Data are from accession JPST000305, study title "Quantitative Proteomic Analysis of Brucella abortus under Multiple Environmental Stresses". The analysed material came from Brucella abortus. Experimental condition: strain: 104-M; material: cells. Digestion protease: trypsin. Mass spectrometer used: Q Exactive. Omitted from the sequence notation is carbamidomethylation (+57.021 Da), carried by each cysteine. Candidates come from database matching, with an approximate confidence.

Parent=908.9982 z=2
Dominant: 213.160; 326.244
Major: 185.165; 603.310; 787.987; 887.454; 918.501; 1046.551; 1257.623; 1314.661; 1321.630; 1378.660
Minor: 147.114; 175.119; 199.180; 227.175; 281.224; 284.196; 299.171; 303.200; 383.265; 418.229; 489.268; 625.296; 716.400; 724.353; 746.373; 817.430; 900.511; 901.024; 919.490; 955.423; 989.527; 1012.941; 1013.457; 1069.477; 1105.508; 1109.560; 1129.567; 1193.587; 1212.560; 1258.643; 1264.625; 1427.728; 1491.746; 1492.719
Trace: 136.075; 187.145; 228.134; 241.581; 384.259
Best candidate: LVILGGAM[+15.9949]GATTLNADGVK - confident
Modified residues: oxidation on M8
Precursor mass error: +3.0 ppm
Matched intensity: 70%
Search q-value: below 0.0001
From protein: Large ribosomal subunit protein uL10 (rplJ, P41107)
Position in protein: 103-121
Observed mass: 1815.982 Da
Peak annotations: y1 147.11, a2 185.17, int(IL-CO) 199.18, b2 213.16, int(IL) 227.18, int(LN) 228.13, int(ILG) 284.20, int(LNA) 299.17, y3 303.20, b3 326.24, int(VILG) 383.27, y4 418.23, y5 489.27, y6 603.31, y7 716.40, y16²⁺ 746.37, y8 817.43, y9 918.50, y10 989.53, y11 1046.55, y12 1193.59, y13 1264.63, y15-CH4SO 1314.66, y14 1321.63, y15 1378.66, y16 1491.75